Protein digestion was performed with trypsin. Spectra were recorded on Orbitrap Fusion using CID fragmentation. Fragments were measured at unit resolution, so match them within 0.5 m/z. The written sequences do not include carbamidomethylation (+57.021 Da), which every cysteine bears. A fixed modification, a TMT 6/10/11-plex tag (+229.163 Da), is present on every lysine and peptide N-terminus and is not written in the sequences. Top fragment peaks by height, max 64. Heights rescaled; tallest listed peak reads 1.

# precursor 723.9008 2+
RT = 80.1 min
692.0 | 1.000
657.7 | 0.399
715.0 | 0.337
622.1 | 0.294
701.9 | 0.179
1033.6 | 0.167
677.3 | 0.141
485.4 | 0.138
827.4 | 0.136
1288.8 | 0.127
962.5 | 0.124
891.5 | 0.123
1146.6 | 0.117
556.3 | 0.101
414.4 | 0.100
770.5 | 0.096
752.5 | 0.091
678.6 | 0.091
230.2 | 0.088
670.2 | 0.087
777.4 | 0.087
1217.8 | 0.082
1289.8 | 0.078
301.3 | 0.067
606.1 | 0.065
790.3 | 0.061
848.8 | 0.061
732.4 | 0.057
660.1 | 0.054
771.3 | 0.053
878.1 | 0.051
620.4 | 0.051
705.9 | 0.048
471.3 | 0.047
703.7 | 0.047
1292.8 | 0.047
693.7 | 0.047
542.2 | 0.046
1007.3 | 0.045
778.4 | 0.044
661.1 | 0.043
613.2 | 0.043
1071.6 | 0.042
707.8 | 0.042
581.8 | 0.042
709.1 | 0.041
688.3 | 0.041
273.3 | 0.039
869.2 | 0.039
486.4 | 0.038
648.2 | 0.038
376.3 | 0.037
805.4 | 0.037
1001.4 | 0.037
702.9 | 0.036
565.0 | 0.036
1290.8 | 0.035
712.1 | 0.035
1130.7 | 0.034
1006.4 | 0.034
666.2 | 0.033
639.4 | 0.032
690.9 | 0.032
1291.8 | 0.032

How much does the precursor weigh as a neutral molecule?
1445.787 Da, calculated as (m/z − 1.00728) × 2.

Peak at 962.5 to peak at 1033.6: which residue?
Measured gap 71.1 versus residue mass 71.0: a match to alanine (A).

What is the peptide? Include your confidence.
ALAATLGPCTSR
Confidence: 99%

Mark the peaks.
mz,ion
273.3,a1
301.3,b1
414.4,b2
485.4,b3
486.4,b3 M+1
556.3,b4
620.4,y5
639.4,b5-H2O
657.7,b5
677.3,y6
715.0,precursor-H2O++
752.5,b6-H2O
770.5,b6
771.3,b6 M+1
891.5,y8
962.5,y9
1033.6,y10
1146.6,y11

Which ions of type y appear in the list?
y5, y6, y8, y9, y10 and y11.

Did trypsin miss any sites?
There are none.